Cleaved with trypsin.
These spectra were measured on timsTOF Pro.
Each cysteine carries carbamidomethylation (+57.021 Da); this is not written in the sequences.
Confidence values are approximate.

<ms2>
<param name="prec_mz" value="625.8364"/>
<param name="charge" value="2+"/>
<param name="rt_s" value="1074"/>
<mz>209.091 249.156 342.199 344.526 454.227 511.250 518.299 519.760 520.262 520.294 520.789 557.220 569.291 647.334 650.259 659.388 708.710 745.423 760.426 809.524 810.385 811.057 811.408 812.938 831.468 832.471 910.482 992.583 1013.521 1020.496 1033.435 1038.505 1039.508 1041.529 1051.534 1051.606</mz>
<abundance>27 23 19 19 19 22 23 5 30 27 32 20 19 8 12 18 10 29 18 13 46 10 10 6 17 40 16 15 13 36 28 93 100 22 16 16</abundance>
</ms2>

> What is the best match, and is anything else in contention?
1. LVEVYEENKK (99%)

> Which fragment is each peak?
y4: 518.299
y5: 647.334
y6: 810.385
y8: 1038.505
y8++: 519.760
y9++: 569.291
b3: 342.199
y8-H2O: 1020.496
y8-NH3++: 511.250
y8 13C: 1039.508

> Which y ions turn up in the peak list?
y4, y5, y6, y8 and y9.

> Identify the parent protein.
Transcriptional regulator, XRE family (Fjoh_3677, A5FDM8), residues 106 to 115 (shared; other genes: 1).

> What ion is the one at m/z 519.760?
The ion y8++ gives the peak at m/z 519.760; it corresponds to the last 8 residues (EVYEENKK), charge 2+.

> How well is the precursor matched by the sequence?
The computed m/z is 625.8350; the error is therefore +2.3 ppm.